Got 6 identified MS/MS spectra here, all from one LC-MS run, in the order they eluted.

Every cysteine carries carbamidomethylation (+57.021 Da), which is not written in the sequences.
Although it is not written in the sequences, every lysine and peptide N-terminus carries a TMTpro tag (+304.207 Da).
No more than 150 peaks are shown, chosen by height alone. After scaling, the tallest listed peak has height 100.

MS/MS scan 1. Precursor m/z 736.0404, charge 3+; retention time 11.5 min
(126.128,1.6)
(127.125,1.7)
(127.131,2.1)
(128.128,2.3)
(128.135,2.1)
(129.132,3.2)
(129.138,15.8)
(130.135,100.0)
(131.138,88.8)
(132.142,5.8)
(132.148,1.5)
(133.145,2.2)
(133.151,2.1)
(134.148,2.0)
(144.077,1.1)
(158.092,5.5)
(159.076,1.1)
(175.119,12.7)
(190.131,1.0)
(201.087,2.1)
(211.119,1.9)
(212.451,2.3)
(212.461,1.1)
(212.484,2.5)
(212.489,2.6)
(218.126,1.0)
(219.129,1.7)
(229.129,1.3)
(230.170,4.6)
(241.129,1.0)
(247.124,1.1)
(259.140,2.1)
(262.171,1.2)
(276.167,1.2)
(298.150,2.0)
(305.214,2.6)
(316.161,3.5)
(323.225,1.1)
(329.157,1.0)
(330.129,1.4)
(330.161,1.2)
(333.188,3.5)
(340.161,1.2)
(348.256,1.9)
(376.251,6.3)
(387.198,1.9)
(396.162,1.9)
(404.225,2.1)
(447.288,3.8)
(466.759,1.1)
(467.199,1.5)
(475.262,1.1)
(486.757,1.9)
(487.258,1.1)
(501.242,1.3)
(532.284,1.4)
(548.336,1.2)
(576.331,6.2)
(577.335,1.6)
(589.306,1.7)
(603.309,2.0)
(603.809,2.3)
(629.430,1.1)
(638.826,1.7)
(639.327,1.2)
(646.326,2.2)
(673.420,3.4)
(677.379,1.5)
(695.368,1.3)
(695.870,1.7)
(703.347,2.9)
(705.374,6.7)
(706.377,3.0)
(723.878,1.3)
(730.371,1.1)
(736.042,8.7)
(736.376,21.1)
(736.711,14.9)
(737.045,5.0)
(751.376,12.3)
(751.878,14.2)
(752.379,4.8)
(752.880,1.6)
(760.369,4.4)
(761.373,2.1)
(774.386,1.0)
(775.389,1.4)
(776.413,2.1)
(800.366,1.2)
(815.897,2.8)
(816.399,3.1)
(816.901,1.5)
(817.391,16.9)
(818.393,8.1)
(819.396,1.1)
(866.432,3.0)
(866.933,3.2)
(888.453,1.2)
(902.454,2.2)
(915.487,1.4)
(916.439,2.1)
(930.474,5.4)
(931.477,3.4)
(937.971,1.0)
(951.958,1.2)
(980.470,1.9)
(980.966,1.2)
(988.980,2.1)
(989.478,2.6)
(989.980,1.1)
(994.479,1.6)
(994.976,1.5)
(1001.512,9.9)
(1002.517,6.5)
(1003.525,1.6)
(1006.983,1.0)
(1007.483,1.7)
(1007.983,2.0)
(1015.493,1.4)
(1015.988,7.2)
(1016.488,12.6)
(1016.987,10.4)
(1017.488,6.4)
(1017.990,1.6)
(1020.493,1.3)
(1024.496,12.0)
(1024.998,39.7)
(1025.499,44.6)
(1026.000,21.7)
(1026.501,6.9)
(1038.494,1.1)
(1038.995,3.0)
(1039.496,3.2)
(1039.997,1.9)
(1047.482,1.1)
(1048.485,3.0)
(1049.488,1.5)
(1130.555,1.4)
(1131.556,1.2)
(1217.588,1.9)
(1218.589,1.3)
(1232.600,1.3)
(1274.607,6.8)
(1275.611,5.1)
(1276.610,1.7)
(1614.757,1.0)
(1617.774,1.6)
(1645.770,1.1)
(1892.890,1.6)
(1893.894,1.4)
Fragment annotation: 175.119 y1; 276.167 y2; 333.188 y3; 404.225 y4; 475.262 y5; 532.284 y6; 589.306 y7; 646.326 y8; 703.347 y9; 760.369 y10; 817.391 y11; 930.474 y12; 1001.512 y13; 1130.555 y14; 1217.588 y15; 1274.607 y16; 751.376 y18²⁺; 815.897 y19²⁺; 376.251 b1; 447.288 b2; 576.331 b3; 705.374 b4; 776.413 b5; 466.759 b6²⁺; 603.309 b9²⁺; 638.826 b10²⁺; 695.368 b11²⁺; 723.878 b12²⁺; 866.432 b17²⁺; 158.092 y1-NH3; 259.140 y2-NH3; 316.161 y3-NH3; 387.198 y4-NH3; 229.129 y5-H2O²⁺; 800.366 y11-NH3; 915.487 b6-NH3; 486.757 b7-NH3²⁺; 348.256 a1; 548.336 a3; 677.379 a4; 730.371 precursor-NH3³⁺; 736.042 precursor³⁺; 159.076 int GT; 201.087 int AE; 330.129 int AEE; 305.214 intact tag; 126.128 reporter ion; 127.125 reporter ion; 127.131 reporter ion; 128.128 reporter ion; 128.135 reporter ion; 129.132 reporter ion; 129.138 reporter ion; 130.135 reporter ion; 131.138 reporter ion; 132.142 reporter ion; 132.148 reporter ion; 133.145 reporter ion; 133.151 reporter ion; 134.148 reporter ion; 487.258 b7-NH3²⁺ iso1; 577.335 b3 iso1; 603.809 b9²⁺ iso1; 639.327 b10²⁺ iso1; 695.870 b11²⁺ iso1; 706.377 b4 iso1; 736.376 precursor³⁺ iso1; 736.711 precursor³⁺ iso2; 737.045 precursor³⁺ iso3; 751.878 y18²⁺ iso1; 752.379 y18²⁺ iso2; 752.880 y18²⁺ iso3; 761.373 y10 iso1; 816.399 y19²⁺ iso1; 816.901 y19²⁺ iso2; 818.393 y11 iso1; 819.396 y11 iso2; 866.933 b17²⁺ iso1; 931.477 y12 iso1; 1002.517 y13 iso1; 1003.525 y13 iso2; 1131.556 y14 iso1; 1218.589 y15 iso1; 1275.611 y16 iso1; 1276.610 y16 iso2
Call: AAEEARGSEALGGGGGGAAGTR
Est. probability: 0.99

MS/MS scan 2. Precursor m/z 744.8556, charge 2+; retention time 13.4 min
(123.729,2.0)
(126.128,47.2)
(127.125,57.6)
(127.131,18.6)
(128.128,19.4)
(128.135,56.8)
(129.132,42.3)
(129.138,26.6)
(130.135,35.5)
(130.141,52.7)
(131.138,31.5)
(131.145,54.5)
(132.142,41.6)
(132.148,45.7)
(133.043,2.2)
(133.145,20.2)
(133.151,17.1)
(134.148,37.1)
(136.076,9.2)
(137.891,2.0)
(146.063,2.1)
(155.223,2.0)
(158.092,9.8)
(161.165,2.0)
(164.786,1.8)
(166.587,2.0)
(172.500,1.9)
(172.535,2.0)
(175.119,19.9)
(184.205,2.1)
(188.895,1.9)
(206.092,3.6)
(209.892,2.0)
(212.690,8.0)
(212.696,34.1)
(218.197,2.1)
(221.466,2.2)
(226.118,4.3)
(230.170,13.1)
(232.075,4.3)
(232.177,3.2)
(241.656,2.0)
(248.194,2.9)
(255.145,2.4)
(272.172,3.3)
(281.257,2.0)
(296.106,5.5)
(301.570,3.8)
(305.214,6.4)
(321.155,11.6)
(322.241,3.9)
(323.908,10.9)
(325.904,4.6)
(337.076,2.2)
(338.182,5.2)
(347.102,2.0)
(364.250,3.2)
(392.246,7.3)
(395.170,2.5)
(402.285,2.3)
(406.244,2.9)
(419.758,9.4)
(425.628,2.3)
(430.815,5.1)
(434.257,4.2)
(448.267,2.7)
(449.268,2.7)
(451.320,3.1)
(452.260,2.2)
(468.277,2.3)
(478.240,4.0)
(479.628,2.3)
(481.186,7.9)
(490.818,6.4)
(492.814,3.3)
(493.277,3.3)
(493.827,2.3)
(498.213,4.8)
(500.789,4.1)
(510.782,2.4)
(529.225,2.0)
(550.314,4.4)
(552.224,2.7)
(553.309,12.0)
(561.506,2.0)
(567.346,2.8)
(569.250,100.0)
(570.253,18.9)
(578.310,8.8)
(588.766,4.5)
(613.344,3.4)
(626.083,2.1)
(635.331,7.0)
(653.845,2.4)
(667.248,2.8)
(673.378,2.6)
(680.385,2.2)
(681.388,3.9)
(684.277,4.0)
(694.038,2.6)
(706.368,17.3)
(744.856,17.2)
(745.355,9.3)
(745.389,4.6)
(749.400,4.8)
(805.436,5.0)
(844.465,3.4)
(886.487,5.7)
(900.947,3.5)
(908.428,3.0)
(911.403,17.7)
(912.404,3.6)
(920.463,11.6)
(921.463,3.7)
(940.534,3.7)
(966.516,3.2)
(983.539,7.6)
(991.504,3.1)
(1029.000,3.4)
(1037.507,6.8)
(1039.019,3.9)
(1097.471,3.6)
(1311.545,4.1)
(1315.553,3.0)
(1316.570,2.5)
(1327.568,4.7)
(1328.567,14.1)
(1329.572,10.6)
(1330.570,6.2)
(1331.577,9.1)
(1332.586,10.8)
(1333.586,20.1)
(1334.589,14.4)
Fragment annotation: 175.119 y1; 338.182 y2; 498.213 y3; 569.250 y4; 684.277 y5; 911.403 y8; 1097.471 y10; 392.246 b1; 578.310 b3; 635.331 b4; 706.368 b5; 805.436 b6; 920.463 b7; 991.504 b8; 158.092 y1-NH3; 321.155 y2-NH3; 481.186 y3-NH3; 552.224 y4-NH3; 667.248 y5-NH3; 364.250 a1; 550.314 a3; 744.856 precursor²⁺; 232.075 int AC; 347.102 int DAC; 133.043 imm. C(cam); 136.076 imm. Y; 305.214 intact tag; 126.128 reporter ion; 127.125 reporter ion; 127.131 reporter ion; 128.128 reporter ion; 128.135 reporter ion; 129.132 reporter ion; 129.138 reporter ion; 130.135 reporter ion; 130.141 reporter ion; 131.138 reporter ion; 131.145 reporter ion; 132.142 reporter ion; 132.148 reporter ion; 133.145 reporter ion; 133.151 reporter ion; 134.148 reporter ion; 570.253 y4 iso1; 745.355 precursor²⁺ iso1; 912.404 y8 iso1; 921.463 b7 iso1
Call: SGEGAVDACYR
Est. probability: 0.99

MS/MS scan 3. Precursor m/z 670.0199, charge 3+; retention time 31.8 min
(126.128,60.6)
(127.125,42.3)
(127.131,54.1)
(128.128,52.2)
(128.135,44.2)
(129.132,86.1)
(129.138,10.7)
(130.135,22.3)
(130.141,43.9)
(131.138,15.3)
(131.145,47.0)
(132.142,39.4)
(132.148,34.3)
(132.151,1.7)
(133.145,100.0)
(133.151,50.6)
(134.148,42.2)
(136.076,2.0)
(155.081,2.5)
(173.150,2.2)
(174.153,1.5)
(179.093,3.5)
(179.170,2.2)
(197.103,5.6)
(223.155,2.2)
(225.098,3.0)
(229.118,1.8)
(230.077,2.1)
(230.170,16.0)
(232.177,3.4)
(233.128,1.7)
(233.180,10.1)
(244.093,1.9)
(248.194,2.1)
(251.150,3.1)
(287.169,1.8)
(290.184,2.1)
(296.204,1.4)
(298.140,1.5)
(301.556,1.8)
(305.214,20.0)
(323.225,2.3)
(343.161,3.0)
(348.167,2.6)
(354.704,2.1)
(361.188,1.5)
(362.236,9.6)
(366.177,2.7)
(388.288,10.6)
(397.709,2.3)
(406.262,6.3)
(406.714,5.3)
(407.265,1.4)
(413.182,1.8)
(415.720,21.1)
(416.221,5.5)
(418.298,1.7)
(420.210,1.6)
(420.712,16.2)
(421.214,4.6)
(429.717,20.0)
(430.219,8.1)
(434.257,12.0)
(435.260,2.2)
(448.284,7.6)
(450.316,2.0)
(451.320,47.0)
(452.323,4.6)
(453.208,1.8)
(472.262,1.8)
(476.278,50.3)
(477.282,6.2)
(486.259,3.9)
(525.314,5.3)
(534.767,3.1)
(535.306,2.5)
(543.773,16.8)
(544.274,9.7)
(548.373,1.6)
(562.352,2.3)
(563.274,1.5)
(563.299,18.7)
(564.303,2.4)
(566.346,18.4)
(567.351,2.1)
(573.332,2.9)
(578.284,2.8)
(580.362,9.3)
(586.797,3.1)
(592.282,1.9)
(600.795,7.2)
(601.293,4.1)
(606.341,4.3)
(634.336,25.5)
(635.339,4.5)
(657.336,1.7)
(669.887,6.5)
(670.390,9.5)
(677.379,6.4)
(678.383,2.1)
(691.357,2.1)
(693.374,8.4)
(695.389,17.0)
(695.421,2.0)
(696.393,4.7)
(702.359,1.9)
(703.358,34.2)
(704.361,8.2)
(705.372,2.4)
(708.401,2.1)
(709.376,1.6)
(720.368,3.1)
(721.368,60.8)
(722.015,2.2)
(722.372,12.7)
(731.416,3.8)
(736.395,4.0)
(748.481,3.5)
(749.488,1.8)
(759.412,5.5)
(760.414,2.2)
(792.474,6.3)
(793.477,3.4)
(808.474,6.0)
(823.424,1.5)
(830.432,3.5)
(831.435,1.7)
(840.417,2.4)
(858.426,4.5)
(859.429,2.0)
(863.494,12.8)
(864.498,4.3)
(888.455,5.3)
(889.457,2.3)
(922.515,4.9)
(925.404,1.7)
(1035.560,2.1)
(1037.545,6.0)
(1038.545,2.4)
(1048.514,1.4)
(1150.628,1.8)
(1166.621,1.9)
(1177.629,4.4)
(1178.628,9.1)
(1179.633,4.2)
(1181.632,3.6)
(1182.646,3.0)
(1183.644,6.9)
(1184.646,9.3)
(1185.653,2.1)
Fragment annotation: 451.320 y1; 566.346 y2; 695.389 y3; 808.474 y4; 922.515 y5; 1037.545 y6; 1150.628 y7; 434.257 b1; 563.299 b2; 634.336 b3; 721.368 b4; 858.426 b5; 429.717 b5²⁺; 486.259 b6²⁺; 543.773 b7²⁺; 600.795 b8²⁺; 657.336 b9²⁺; 677.379 y3-H2O; 703.358 b4-H2O; 840.417 b5-H2O; 420.712 b5-H2O²⁺; 534.767 b7-H2O²⁺; 592.282 b8-NH3²⁺; 406.262 a1; 535.306 a2; 606.341 a3; 693.374 a4; 830.432 a5; 197.103 int SH-CO; 223.155 int HL-CO; 225.098 int SH; 229.118 int LD; 230.077 int DN; 251.150 int HL; 343.161 int LDN; 366.177 int HLD; 453.208 int SHLD; 305.214 intact tag; 126.128 reporter ion; 127.125 reporter ion; 127.131 reporter ion; 128.128 reporter ion; 128.135 reporter ion; 129.132 reporter ion; 129.138 reporter ion; 130.135 reporter ion; 130.141 reporter ion; 131.138 reporter ion; 131.145 reporter ion; 132.142 reporter ion; 132.148 reporter ion; 132.151 reporter ion; 133.145 reporter ion; 133.151 reporter ion; 134.148 reporter ion; 407.265 a1 iso1; 421.214 b5-H2O²⁺ iso1; 430.219 b5²⁺ iso1; 435.260 b1 iso1; 452.323 y1 iso1; 544.274 b7²⁺ iso1; 564.303 b2 iso1; 567.351 y2 iso1; 601.293 b8²⁺ iso1; 635.339 b3 iso1; 678.383 y3-H2O iso1; 696.393 y3 iso1; 704.361 b4-H2O iso1; 722.372 b4 iso1; 831.435 a5 iso1; 859.429 b5 iso1; 1038.545 y6 iso1
Call: EEASHLDNLEDK
Est. probability: 0.99

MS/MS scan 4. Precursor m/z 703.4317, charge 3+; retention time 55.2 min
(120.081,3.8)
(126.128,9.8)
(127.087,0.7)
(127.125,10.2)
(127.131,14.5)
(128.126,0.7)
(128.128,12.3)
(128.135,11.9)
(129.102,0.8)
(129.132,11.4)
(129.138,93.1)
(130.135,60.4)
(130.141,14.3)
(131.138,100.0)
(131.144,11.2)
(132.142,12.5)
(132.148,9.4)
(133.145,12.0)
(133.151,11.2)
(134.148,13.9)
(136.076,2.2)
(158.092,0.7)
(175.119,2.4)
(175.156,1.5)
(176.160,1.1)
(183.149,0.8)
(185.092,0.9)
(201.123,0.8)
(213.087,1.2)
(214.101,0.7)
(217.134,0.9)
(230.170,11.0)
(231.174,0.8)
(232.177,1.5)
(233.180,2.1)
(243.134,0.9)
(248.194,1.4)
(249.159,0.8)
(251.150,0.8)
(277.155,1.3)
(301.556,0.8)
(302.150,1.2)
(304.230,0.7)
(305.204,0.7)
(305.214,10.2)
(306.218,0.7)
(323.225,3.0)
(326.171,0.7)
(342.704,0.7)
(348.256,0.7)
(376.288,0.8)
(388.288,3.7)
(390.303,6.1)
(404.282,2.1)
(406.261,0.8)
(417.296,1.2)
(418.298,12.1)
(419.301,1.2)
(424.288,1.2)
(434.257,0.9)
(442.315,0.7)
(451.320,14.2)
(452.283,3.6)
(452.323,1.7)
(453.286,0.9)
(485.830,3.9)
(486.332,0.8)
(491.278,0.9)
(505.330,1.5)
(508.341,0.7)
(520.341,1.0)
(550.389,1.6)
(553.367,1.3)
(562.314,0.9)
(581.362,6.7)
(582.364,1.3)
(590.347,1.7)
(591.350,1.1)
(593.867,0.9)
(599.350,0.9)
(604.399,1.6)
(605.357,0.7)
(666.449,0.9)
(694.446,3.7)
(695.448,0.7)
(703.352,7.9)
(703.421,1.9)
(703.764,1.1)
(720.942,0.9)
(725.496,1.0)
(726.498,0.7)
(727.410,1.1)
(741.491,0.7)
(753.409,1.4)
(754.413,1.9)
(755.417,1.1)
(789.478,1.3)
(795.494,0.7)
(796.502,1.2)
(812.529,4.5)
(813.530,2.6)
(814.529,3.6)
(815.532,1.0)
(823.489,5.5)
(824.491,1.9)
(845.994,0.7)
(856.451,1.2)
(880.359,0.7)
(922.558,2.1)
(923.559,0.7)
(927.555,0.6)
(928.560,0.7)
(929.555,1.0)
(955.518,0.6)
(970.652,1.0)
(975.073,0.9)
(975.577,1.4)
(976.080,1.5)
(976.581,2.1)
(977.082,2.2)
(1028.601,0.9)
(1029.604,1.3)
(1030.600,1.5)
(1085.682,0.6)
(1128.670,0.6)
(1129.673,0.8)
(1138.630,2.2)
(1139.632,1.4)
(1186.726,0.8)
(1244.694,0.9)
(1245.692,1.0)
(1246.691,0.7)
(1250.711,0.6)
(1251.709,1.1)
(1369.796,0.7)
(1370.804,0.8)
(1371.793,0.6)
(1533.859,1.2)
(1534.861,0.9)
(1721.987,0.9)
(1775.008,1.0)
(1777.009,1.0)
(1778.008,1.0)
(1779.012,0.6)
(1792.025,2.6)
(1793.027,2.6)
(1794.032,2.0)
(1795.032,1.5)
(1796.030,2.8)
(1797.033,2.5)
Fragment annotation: 451.320 y1; 442.315 y2²⁺; 970.652 y3; 485.830 y3²⁺; 1085.682 y4; 1186.726 y5; 593.867 y5²⁺; 845.994 y9²⁺; 418.298 b1; 581.362 b2; 694.446 b3; 823.489 b4; 922.558 b5; 1138.630 b7; 390.303 a1; 553.367 a2; 666.449 a3; 795.494 a4; 136.076 imm. Y; 305.214 intact tag; 126.128 reporter ion; 127.125 reporter ion; 127.131 reporter ion; 128.126 reporter ion; 128.128 reporter ion; 128.135 reporter ion; 129.132 reporter ion; 129.138 reporter ion; 130.135 reporter ion; 130.141 reporter ion; 131.138 reporter ion; 131.144 reporter ion; 132.142 reporter ion; 132.148 reporter ion; 133.145 reporter ion; 133.151 reporter ion; 134.148 reporter ion; 306.218 intact tag iso1; 419.301 b1 iso1; 452.323 y1 iso1; 486.332 y3²⁺ iso1; 582.364 b2 iso1; 695.448 b3 iso1; 824.491 b4 iso1; 923.559 b5 iso1; 1139.632 b7 iso1
Call: LYLEVTDSKK
Est. probability: 0.99

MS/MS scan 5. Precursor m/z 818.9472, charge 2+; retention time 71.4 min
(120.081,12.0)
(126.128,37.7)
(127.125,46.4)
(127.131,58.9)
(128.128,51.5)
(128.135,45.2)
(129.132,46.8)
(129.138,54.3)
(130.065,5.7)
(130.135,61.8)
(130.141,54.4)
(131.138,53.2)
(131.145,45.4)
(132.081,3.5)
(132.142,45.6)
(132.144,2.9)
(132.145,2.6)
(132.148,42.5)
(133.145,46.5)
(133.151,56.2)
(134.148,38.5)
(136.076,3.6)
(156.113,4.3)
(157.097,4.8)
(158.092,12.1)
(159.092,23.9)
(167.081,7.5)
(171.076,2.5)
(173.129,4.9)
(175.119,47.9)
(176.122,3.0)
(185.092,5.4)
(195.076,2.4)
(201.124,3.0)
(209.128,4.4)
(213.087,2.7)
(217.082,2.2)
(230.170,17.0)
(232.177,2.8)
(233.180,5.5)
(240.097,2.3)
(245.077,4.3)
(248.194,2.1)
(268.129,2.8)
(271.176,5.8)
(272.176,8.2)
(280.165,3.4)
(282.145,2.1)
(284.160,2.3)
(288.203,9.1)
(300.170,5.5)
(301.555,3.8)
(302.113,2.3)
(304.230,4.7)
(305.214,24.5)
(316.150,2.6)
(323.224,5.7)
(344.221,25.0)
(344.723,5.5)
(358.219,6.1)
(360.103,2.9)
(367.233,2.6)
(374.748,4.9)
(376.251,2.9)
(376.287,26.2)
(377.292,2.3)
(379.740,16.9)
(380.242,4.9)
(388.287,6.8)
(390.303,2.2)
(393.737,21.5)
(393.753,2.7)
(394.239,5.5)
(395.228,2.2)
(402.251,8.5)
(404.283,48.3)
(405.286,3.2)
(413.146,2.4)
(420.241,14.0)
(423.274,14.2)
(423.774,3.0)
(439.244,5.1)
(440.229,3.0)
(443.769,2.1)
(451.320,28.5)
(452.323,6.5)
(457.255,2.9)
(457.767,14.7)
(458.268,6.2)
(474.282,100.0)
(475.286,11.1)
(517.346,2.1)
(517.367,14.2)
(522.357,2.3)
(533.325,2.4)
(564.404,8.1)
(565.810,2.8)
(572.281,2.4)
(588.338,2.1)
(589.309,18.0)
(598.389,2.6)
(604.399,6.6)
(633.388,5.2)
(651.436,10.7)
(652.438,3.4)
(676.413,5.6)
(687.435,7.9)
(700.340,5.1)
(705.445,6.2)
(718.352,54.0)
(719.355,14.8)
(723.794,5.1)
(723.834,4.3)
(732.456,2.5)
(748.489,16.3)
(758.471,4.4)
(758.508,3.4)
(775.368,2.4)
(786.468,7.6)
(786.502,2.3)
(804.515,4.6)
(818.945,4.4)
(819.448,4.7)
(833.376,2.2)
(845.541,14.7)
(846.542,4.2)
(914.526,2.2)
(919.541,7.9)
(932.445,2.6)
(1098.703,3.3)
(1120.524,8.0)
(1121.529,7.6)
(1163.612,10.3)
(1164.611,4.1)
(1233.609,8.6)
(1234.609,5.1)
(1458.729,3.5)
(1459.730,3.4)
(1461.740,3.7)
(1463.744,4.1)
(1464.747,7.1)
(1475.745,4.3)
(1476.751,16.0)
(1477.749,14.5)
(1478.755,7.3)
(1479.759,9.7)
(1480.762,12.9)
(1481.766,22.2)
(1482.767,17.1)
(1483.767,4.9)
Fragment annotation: 175.119 y1; 288.203 y2; 474.282 y3; 589.309 y4; 718.352 y5; 833.376 y6; 932.445 y7; 1120.524 y9; 1233.609 y10; 404.283 b1; 517.367 b2; 604.399 b3; 705.445 b4; 804.515 b5; 919.541 b6; 1163.612 b8; 158.092 y1-NH3; 271.176 y2-NH3; 457.255 y3-NH3; 572.281 y4-NH3; 700.340 y5-H2O; 687.435 b4-H2O; 786.502 b5-H2O; 376.287 a1; 818.945 precursor²⁺; 173.129 int IS-CO; 201.124 int IS; 217.082 int DE-CO; 245.077 int DE; 272.176 int WL-CO; 300.170 int WL; 302.113 int DW; 316.150 int TVD; 360.103 int DED; 159.092 imm. W; 305.214 intact tag; 126.128 reporter ion; 127.125 reporter ion; 127.131 reporter ion; 128.128 reporter ion; 128.135 reporter ion; 129.132 reporter ion; 129.138 reporter ion; 130.135 reporter ion; 130.141 reporter ion; 131.138 reporter ion; 131.145 reporter ion; 132.142 reporter ion; 132.144 reporter ion; 132.145 reporter ion; 132.148 reporter ion; 133.145 reporter ion; 133.151 reporter ion; 134.148 reporter ion; 176.122 y1 iso1; 377.292 a1 iso1; 405.286 b1 iso1; 475.286 y3 iso1; 719.355 y5 iso1; 819.448 precursor²⁺ iso1; 1121.529 y9 iso1; 1164.611 b8 iso1; 1234.609 y10 iso1
Call: VISTVDEDWLR
Est. probability: 0.99

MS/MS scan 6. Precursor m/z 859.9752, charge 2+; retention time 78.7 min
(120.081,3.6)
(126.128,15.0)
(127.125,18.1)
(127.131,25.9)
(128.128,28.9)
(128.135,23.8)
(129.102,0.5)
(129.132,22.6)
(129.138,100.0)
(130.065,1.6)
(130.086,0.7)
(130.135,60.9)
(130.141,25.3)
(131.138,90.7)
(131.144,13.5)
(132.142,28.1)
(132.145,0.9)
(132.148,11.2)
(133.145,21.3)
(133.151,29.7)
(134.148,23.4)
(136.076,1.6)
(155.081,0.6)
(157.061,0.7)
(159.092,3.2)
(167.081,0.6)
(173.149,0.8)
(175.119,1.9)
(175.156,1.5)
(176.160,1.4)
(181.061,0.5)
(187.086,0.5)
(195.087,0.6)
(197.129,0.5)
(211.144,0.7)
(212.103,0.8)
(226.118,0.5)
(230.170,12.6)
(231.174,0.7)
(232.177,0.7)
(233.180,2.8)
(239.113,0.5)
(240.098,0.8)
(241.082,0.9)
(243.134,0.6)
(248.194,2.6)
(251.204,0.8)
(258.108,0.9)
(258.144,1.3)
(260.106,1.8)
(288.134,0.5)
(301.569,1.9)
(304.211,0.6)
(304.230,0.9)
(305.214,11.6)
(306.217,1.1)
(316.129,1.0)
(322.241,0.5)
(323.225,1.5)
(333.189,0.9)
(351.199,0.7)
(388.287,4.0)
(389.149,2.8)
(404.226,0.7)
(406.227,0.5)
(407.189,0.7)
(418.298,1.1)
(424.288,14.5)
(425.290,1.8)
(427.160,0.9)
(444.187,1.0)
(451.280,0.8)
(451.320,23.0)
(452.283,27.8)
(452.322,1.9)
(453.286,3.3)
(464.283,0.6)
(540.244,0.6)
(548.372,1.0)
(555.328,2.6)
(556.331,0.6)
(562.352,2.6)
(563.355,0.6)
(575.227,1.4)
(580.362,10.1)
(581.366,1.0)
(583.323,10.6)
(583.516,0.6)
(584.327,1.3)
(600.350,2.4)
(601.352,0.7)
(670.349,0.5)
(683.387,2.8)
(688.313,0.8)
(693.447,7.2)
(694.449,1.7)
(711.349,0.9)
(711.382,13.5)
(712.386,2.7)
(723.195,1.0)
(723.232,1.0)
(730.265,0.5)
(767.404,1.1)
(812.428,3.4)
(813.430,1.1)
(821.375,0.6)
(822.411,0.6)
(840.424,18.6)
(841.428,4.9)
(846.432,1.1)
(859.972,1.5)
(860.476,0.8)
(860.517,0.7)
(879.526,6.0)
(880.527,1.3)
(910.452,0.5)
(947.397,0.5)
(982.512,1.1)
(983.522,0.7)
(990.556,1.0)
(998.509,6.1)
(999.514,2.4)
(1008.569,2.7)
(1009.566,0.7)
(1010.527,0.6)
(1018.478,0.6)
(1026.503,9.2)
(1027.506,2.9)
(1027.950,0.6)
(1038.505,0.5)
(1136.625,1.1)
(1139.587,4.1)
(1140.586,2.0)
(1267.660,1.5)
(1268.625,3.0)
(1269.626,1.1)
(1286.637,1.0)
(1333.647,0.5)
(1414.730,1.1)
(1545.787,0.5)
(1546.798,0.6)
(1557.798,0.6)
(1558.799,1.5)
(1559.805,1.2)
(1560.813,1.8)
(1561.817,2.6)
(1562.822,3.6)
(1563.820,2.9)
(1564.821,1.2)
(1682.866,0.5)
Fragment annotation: 451.320 y1; 580.362 y2; 693.447 y3; 879.526 y4; 1008.569 y5; 1136.625 y6; 1267.660 y7; 452.283 b1; 583.323 b2; 711.382 b3; 840.424 b4; 1026.503 b5; 1139.587 b6; 1268.625 b7; 562.352 y2-H2O; 990.556 y5-H2O; 822.411 b4-H2O; 424.288 a1; 555.328 a2; 683.387 a3; 812.428 a4; 998.509 a5; 859.972 precursor²⁺; 240.098 int QE-H2O; 243.134 int LE; 258.108 int QE; 260.106 int MQ; 288.134 int EW-CO; 316.129 int EW; 389.149 int MQE; 444.187 int QEW; 575.227 int MQEW; 120.081 imm. F; 159.092 imm. W; 305.214 intact tag; 126.128 reporter ion; 127.125 reporter ion; 127.131 reporter ion; 128.128 reporter ion; 128.135 reporter ion; 129.132 reporter ion; 129.138 reporter ion; 130.135 reporter ion; 130.141 reporter ion; 131.138 reporter ion; 131.144 reporter ion; 132.142 reporter ion; 132.145 reporter ion; 132.148 reporter ion; 133.145 reporter ion; 133.151 reporter ion; 134.148 reporter ion; 306.217 intact tag iso1; 425.290 a1 iso1; 452.322 y1 iso1; 453.286 b1 iso1; 556.331 a2 iso1; 563.355 y2-H2O iso1; 581.366 y2 iso1; 584.327 b2 iso1; 694.449 y3 iso1; 712.386 b3 iso1; 813.430 a4 iso1; 841.428 b4 iso1; 860.476 precursor²⁺ iso1; 880.527 y4 iso1; 999.514 a5 iso1; 1009.566 y5 iso1; 1027.506 b5 iso1; 1140.586 b6 iso1; 1269.626 b7 iso1
Call: FMQEWLEK
Est. probability: 0.99

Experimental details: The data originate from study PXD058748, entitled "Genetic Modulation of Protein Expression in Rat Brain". Organism of origin: Rattus norvegicus. Sample conditions: material: whole brain. Protein cleavage by trypsin. Acquisition details: instrument Orbitrap Fusion, fragmentation HCD.